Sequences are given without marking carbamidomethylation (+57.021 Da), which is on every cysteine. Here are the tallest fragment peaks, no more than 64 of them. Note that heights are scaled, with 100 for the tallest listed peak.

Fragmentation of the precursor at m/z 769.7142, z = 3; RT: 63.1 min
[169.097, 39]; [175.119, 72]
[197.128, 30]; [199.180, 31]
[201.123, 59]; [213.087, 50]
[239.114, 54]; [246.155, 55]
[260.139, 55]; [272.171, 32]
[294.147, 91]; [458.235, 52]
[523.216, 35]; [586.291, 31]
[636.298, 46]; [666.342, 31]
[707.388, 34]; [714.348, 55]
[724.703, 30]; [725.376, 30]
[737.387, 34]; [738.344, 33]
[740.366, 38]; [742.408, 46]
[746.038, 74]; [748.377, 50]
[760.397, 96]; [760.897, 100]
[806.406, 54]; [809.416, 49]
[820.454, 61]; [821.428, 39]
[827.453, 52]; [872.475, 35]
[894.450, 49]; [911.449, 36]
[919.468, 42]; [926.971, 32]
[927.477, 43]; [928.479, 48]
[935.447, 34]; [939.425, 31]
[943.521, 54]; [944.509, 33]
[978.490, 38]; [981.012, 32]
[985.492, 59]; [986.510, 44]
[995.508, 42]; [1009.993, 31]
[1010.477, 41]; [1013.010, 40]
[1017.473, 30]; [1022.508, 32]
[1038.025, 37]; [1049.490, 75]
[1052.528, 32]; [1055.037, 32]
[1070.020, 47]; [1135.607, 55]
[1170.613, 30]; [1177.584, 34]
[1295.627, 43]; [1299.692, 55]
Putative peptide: APDGNGGLYTALKNEGIINDM[Oxidation]K
Reliability: 0.90
PTMs: oxidation on M21
Chemical formula: C98H159N27O35S
Calculated mass: 2306.1213 Da
Precursor error: -0.2 ppm
Explained intensity: 27%
Backbone bonds with an ion: 10 of 21
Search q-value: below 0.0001
From protein: UDP-N-acetylglucosamine diphosphorylase (100118725, A0A7M7G7M0)
Organism: Nasonia vitripennis
Measured neutral mass: 2306.121 Da
Stretches of unproven order: D3-N5, G6-L12, G16-I17, N19-D20, M21-K22
Ions assigned: 294.147 y2 | 523.216 y4 | 636.298 y5 | 806.406 y7 | 935.447 y8 | 1049.490 y9 | 1177.584 y10 | 926.971 y17++ | 1070.020 y20++ | 746.038 y21+++ | 169.097 b2 | 742.408 y7-CH4SO | 985.492 y9-CH4SO | 1038.025 y20-CH4SO++ | 748.377 p-CH4SO+++ | 927.477 y17++ iso1
Apparently also in the isolation window: HTLQNLLSVENQTLQQPDAR (3+, m/z 769.06): 175.119 y1 | 239.114 b2 | 246.155 y2 | 458.235 y4 | 586.291 y5 | 714.348 y6 | 928.479 y8 | 1135.607 b10

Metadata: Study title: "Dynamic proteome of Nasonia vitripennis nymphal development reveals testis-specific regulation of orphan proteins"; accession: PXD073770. Source species: Nasonia vitripennis. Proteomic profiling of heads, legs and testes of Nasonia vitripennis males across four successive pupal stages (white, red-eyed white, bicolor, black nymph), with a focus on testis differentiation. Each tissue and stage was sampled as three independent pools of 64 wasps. Digestion protease: trypsin. For these measurements the instrument was Q Exactive HF.